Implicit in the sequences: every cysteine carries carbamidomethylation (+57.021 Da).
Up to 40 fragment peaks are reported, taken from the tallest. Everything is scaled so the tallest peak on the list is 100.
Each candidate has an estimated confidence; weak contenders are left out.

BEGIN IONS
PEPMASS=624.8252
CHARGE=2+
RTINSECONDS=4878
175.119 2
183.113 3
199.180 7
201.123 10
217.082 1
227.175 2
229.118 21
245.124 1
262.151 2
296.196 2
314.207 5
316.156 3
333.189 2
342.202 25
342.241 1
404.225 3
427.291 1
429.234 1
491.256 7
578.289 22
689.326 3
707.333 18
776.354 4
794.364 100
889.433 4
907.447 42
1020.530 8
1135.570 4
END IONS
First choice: LDIISESSAASR (prob. 0.99)
Formula: C51H89N15O21 | Calculated monoisotopic mass: 1247.6357 Da | Precursor mass error: +0.1 ppm | Cleavages seen: 10 of 11 | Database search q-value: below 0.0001 | From protein: Transcription termination/antitermination protein NusA (nusA, A0A150WBV4) | Stretches of unproven order: L1-D2
Annotated peaks: 175.119 -> y1, 199.180 -> int. II-CO, 201.123 -> a2, 217.082 -> int. SE, 227.175 -> int. II, 229.118 -> b2, 245.124 -> y2-NH3, 262.151 -> y2, 314.207 -> a3, 333.189 -> y3, 342.202 -> b3, 404.225 -> y4, 429.234 -> int. DIIS, 491.256 -> y5, 578.289 -> y6, 689.326 -> y7-H2O, 707.333 -> y7, 776.354 -> y8-H2O, 794.364 -> y8, 889.433 -> y9-H2O, 907.447 -> y9, 1020.530 -> y10

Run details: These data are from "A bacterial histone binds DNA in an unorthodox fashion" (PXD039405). Cleaved with trypsin. Method used for fragmentation: HCD.